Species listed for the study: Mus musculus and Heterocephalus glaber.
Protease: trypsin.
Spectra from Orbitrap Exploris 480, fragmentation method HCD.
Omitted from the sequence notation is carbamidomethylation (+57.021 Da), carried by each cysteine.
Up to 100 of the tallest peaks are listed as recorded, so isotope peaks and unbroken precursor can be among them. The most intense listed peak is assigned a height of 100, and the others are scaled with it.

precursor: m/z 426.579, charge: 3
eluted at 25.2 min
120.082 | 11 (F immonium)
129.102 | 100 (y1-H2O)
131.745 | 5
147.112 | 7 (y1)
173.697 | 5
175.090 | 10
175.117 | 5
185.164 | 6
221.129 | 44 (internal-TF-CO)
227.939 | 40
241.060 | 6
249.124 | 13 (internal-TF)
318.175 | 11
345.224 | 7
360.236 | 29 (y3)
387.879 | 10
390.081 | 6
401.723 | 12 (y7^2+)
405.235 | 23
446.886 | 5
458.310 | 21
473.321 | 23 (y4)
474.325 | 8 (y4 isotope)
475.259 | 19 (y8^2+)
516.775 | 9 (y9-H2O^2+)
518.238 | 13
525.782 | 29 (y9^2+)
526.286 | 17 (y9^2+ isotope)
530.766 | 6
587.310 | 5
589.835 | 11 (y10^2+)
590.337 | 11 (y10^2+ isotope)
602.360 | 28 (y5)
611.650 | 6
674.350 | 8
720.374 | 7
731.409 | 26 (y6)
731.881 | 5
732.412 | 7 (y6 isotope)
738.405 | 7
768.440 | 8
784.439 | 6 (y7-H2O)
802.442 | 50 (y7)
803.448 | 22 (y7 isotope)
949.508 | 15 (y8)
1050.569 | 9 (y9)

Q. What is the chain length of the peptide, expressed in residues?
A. The peptide is 11 residues long.

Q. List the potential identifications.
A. VKTFAEELGRK
Confidence: secure

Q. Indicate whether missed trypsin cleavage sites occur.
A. Missed after K2 and R10; count 2.

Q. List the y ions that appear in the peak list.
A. y1, y3, y4, y5, y6, y7, y8, y9 and y10.

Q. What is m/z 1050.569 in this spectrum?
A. m/z 1050.569 is assigned as y9, that is, the last 9 residues (TFAEELGRK), charge 1+.